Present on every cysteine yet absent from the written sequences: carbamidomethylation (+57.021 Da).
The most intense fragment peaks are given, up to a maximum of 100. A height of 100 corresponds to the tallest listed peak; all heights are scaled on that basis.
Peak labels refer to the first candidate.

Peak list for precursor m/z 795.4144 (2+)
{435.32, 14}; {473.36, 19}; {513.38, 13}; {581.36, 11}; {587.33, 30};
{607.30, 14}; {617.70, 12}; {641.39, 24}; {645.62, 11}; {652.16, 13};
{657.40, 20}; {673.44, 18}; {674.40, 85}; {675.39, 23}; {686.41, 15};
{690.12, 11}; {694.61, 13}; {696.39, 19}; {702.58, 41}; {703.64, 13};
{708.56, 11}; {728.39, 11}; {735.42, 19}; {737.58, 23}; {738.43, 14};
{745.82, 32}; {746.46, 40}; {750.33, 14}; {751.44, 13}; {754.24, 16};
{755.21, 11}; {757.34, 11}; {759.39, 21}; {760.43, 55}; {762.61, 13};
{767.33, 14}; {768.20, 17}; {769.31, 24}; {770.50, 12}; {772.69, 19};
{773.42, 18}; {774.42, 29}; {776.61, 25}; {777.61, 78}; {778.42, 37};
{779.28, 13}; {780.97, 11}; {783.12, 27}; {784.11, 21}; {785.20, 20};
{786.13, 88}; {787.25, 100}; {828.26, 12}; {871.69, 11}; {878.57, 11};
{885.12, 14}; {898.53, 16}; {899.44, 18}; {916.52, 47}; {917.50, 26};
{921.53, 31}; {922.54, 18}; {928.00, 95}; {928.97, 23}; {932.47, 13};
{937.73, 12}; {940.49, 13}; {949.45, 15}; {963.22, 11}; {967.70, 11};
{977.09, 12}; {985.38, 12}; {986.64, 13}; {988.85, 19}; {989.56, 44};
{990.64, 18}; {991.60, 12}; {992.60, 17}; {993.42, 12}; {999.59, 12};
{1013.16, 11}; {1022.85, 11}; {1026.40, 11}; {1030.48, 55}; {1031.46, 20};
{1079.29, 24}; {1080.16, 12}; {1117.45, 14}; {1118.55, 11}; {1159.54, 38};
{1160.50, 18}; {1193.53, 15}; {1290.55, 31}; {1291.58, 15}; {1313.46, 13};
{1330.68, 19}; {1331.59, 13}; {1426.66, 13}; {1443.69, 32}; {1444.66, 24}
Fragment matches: y4 = 473.36, y5 +N = 587.33, y6 +S = 674.40, y8 +EL = 916.52, y9 +N = 1030.48, y10 +E = 1159.54, y11 +M = 1290.55, y12++ +I = 702.58, y13++ +S = 745.82, b10 = 1117.45, b12 +NV = 1330.68, b13 +I = 1443.69, b13-NH3 = 1426.66, b8-NH3 or y8-NH3 = 899.44, parent-H2O++ = 786.13, y6 13C = 675.39, y8 13C = 917.50, y9 13C = 1031.46, b10 13C = 1118.55, y10 13C = 1160.50, y11 13C = 1291.58, b12 13C = 1331.59, b13 13C = 1444.66
Sequences that fit:
#1 VSIMENELSNNVIK (confidence 99%)
Elemental formula: C67H116N18O24S
Theoretical neutral mass: 1588.8131 Da
Mass error: +0.7 ppm
Intensity explained: 32%
Cleavages seen: 11 of 13
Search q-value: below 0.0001
Order not fixed by the main ion series: E7-L8, N11-V12

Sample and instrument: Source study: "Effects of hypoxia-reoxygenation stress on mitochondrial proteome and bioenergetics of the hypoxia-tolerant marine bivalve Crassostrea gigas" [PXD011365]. Origin (species): Magallana gigas. Digest: trypsin. Fragment m/z values are accurate only to about 0.5.